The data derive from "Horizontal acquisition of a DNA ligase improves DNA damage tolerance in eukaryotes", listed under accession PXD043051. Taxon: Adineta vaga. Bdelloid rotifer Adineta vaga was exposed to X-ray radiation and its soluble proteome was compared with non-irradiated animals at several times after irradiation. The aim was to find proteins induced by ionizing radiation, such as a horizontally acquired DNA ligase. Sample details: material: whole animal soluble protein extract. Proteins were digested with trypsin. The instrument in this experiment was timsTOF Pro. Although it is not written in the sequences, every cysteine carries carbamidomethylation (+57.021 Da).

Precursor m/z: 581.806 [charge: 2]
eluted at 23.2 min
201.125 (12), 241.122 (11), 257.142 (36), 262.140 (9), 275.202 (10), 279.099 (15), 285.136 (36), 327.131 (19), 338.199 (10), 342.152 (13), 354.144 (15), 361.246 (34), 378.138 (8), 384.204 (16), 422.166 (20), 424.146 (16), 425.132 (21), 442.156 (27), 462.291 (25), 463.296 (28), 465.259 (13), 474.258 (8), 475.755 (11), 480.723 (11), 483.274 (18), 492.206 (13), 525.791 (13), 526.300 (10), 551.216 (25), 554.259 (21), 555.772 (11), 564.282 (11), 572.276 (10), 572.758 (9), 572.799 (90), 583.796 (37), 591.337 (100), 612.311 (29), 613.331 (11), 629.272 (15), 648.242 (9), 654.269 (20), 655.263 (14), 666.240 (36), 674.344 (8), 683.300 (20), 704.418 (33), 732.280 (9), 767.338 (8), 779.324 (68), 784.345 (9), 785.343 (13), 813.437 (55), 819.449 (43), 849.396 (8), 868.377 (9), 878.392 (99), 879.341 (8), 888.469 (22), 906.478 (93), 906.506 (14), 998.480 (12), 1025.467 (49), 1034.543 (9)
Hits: no confident match
Precursor neutral mass: 1161.597 Da